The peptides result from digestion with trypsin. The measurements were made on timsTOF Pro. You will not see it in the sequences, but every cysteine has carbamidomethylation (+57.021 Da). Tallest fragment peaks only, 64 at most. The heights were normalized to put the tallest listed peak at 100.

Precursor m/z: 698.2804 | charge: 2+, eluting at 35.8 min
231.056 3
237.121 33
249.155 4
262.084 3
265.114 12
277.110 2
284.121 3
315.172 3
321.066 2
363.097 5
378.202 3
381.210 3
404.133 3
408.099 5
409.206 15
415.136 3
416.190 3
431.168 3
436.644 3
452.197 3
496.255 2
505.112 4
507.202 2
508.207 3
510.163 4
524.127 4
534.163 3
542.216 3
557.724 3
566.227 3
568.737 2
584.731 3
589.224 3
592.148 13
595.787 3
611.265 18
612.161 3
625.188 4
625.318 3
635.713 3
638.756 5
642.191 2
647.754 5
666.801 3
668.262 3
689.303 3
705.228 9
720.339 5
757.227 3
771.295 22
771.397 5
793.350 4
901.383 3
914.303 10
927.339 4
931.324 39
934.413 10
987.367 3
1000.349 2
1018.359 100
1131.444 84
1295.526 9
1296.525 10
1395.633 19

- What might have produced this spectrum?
  TYLSCCSDFDK, 0.99

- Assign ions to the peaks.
  a(2) at 237.121, b(2) at 265.114, internal-CC at 321.066, internal-CSD at 363.097, b(3) at 378.202, internal-SCC at 408.099, y(3) at 409.206, y(4)-NH3 at 507.202, internal-CSDF at 510.163, y(9)^2 at 566.227, y(5) at 611.265, y(10)-H2O^2 at 638.756, y(10)^2 at 647.754, y(6) at 771.295, y(7)-NH3 at 914.303, y(7) at 931.324, y(8)-H2O at 1000.349, y(8) at 1018.359, y(9) at 1131.444